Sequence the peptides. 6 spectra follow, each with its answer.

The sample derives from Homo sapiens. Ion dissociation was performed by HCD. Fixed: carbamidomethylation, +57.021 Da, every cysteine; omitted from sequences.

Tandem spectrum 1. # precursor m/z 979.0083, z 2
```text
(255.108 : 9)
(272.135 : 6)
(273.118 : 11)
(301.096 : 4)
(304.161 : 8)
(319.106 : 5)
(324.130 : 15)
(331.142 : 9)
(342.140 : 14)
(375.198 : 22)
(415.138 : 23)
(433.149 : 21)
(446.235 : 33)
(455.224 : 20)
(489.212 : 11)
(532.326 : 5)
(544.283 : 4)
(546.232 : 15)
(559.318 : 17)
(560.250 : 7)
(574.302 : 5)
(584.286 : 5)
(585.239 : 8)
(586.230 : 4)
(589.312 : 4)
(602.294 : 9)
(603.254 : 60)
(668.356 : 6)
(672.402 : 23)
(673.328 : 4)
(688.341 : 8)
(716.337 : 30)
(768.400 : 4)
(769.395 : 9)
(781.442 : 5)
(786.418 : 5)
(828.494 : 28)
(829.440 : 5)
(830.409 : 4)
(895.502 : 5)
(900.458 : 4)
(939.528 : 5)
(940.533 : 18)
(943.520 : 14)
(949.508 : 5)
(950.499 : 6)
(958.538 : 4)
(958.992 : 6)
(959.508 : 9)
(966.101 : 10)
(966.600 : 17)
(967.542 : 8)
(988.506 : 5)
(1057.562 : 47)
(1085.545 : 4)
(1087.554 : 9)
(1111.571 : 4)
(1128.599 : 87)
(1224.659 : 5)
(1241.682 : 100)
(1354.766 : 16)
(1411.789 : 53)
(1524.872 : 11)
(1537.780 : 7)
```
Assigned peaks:
y12 1241.682
y11 1128.599
b6 603.254
y14 1411.789
y10 1057.562
y4 446.235
b7 716.337
y8 828.494
y6 672.402
b4-H2O 415.138
y3 375.198
b4 433.149
y5 559.318
y13 1354.766
b5 546.232
y9 943.520
y15 1524.872
b3 273.118
b3-H2O 255.108
internal-CLG 331.142
y2 304.161
b6-H2O 585.239
a7 688.341
y12-NH3 1224.659
internal-GTC 319.106
y11-NH3 1111.571
internal-GTC-H2O 301.096
b9 900.458
Candidate: (carb)-AGTCLGILANDGVLLAAER, 99%
Modified residues: carbamylation on the N-terminus; Bond coverage: 14 of 18; From protein: Proteasome subunit alpha type-4 (PSMA4, P25789); Residues: 31-49

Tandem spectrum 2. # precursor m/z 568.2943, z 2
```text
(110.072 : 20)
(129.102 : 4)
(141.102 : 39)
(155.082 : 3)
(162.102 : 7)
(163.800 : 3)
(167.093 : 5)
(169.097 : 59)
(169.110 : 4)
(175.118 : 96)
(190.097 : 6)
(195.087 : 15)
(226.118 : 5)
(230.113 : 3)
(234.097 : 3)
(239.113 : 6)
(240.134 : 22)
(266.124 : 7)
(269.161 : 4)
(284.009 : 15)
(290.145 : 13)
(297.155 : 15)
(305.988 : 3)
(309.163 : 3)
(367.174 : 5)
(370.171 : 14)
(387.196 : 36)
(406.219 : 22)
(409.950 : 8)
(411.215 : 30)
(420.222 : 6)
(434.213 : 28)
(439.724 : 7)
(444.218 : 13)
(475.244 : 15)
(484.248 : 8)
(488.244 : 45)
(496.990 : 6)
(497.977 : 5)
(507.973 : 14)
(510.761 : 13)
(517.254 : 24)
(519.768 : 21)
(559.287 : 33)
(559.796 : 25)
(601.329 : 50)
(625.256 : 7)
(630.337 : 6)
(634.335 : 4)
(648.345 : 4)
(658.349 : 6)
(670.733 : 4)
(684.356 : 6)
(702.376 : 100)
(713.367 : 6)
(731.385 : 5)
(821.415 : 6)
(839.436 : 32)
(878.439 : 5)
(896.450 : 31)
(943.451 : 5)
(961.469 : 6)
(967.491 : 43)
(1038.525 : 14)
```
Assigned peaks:
y6 702.376
y1 175.118
b2 169.097
y5 601.329
y4 488.244
y9 967.491
a2 141.102
y3 387.196
precursor-H2O^2 559.287
y7 839.436
y8 896.450
y7-H2O^2 411.215
b5 434.213
b6-H2O 517.254
b3 240.134
a5 406.219
y10^2 519.768
immonium H 110.072
b4 297.155
y9-H2O^2 475.244
internal-GH 195.087
y10 1038.525
y3-NH3 370.171
y10-H2O^2 510.761
y2 290.145
y9^2 484.248
y8-H2O^2 439.724
internal-AGH 266.124
b10 961.469
y7^2 420.222
internal-HT 239.113
b7-H2O 630.337
y7-H2O 821.415
b8-H2O 731.385
internal-AGHT 367.174
y8-H2O 878.439
internal-GH-CO 167.093
b7 648.345
a4 269.161
Candidate: PAAGHTLTPDR, 99%
Modified residues: none; Bond coverage: 10 of 10; From protein: Guanine nucleotide exchange factor for Rab-3A (RAB3IL1, Q8TBN0); Residues: 205-215

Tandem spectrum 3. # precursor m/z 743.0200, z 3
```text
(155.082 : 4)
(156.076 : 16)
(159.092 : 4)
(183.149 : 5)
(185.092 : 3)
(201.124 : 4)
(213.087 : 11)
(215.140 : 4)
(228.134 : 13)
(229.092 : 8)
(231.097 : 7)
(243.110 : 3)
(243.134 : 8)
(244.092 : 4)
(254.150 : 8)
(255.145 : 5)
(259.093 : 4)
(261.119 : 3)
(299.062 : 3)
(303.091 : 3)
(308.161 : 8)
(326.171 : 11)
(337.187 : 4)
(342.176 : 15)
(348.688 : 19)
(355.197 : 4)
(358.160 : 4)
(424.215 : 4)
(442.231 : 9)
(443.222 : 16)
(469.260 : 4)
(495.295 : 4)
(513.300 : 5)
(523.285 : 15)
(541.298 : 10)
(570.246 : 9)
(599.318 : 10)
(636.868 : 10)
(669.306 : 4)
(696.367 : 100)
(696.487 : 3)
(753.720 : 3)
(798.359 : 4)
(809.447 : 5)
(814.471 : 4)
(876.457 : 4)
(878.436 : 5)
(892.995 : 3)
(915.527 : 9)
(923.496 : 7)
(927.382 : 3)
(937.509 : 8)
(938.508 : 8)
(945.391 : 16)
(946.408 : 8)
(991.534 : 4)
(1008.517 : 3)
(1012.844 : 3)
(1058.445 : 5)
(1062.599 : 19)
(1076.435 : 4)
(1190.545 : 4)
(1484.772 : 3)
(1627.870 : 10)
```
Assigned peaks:
y7 696.367
y7^2 348.688
y4 443.222
y1 156.076
b8 945.391
y3 342.176
internal-NL 228.134
b3-H2O 326.171
b2-H2O 213.087
y6 599.318
internal-PGVTSV 541.298
b5-H2O 570.246
internal-PGVTS 442.231
internal-PGV 254.150
internal-IE 243.134
y9 923.496
b2 231.097
y2 255.145
b9-H2O 1058.445
y8 809.447
internal-VT 201.124
b9 1076.435
internal-PGVT 355.197
internal-IED 358.160
b7-H2O 798.359
internal-TI 215.140
internal-PG 155.082
b6-H2O 669.306
internal-EE 259.093
b8-H2O 927.382
Candidate: ETIEDVEEMLN(deam)NLPGVTSVH, 85%; ETIEDVEEMLNN(deam)LPGVTSVH, 5%; ETIEDVEEMLNNLPGVTSVH isolated at M+1, 5%
Modified residues: deamidation on N11; Bond coverage: 11 of 19; From protein: 26S proteasome non-ATPase regulatory subunit 13 (PSMD13, Q9UNM6); Residues: 133-152

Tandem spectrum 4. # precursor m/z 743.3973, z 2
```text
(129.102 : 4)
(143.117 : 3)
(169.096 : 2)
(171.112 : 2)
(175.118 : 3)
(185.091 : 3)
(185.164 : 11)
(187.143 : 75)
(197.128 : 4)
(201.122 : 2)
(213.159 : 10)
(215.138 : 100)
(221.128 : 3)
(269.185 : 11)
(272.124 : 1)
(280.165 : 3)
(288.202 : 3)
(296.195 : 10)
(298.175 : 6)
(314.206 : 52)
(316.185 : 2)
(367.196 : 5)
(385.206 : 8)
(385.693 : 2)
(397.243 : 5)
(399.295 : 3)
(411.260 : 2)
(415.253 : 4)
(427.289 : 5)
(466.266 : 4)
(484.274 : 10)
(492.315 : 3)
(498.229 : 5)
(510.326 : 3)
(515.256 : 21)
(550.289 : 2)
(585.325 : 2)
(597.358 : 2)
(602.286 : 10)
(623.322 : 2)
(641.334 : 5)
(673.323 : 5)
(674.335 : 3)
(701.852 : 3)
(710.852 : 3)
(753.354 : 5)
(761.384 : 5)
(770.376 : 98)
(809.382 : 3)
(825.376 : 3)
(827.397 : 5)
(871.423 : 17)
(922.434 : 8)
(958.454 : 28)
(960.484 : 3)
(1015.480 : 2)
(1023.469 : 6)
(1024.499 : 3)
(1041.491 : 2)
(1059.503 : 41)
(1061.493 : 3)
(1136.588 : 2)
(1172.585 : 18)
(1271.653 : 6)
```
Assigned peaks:
b2 215.138
y7 770.376
a2 187.143
b3 314.206
y10 1059.503
y9 958.454
y4 515.256
y11 1172.585
y8 871.423
internal-LV-CO 185.164
y5 602.286
b3-H2O 296.195
internal-LV 213.159
y12 1271.653
y7-NH3 753.354
y6 673.323
y4-NH3 498.229
b4 427.289
b2-H2O 197.128
internal-SP 185.091
b5-H2O 510.326
a4 399.295
b6-H2O 597.358
y7^2 385.693
internal-PA 169.096
y10-H2O 1041.491
internal-PASPNR 623.322
Candidate: TLVITSTPASPNRE, 99%
Modified residues: none; Bond coverage: 9 of 13; From protein: Guanine nucleotide exchange factor for Rab-3A (RAB3IL1, Q8TBN0); Residues: 159-172

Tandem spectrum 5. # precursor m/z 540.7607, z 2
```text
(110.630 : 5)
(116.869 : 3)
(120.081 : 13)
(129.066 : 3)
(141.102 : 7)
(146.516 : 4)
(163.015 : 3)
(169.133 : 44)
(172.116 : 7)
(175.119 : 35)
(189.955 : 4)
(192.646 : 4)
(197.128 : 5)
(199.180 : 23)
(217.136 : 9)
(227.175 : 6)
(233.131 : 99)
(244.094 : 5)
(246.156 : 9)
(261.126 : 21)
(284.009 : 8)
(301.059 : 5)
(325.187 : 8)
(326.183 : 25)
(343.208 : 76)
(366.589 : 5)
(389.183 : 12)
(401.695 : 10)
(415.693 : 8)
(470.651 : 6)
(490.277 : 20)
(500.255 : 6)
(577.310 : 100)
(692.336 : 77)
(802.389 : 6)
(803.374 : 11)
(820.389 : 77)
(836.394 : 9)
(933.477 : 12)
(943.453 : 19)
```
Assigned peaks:
y5 577.310
a2 233.131
y7 820.389
y6 692.336
y3 343.208
y1 175.119
y3-NH3 326.183
b2 261.126
y4 490.277
immonium F 120.081
y8 933.477
b3 389.183
y7-NH3 803.374
y7-H2O^2 401.695
y2 246.156
b3-CH4SO 325.187
y7-H2O 802.389
b2-CH4SO 197.128
internal-QD 244.094
Candidate: M(ox)LQDSFPAR, 99%
Modified residues: oxidation on M1; Bond coverage: 8 of 8; From protein: Retinaldehyde-binding protein 1 (RLBP1, P12271); Residues: 226-234

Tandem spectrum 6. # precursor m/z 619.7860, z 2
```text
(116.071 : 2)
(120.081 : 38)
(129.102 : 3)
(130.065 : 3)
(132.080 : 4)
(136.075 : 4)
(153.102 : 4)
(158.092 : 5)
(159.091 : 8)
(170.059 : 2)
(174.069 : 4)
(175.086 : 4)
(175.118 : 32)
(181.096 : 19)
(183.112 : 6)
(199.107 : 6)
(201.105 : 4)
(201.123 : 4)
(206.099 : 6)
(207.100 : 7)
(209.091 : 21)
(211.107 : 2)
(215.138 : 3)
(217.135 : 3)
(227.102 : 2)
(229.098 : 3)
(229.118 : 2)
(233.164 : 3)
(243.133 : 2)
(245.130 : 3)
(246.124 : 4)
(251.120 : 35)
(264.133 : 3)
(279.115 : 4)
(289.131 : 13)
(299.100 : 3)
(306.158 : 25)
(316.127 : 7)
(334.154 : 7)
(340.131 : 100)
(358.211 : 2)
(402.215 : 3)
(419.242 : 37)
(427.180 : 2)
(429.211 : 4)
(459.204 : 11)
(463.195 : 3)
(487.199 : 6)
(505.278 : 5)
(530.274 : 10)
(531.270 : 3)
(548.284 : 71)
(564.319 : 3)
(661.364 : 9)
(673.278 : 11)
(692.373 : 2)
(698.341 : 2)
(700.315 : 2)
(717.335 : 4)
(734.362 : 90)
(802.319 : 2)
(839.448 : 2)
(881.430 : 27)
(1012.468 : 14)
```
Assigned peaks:
b3-H2O 340.131
y5 734.362
y4 548.284
immonium F 120.081
y3 419.242
internal-MF-CO 251.120
y1 175.118
y6 881.430
y2 306.158
b2-H2O 209.091
y7 1012.468
y2-NH3 289.131
b5-H2O 673.278
y4-H2O 530.274
immonium W 159.091
internal-WE 316.127
internal-FW 334.154
b4-H2O 487.199
a2 199.107
y1-NH3 158.092
y5-NH3 717.335
internal-MF 279.115
internal-WEI 429.211
internal-PM-CO 201.105
y3-NH3 402.215
internal-PM 229.098
internal-EI-CO 215.138
internal-FWE 463.195
internal-IM-CO 217.135
internal-IM 245.130
b6-H2O 802.319
internal-EI 243.133
b2 227.102
Candidate: EPMFWEIMR, 99%
Modified residues: none; Bond coverage: 7 of 8; From protein: Guanine nucleotide exchange factor for Rab-3A (RAB3IL1, Q8TBN0); Residues: 357-365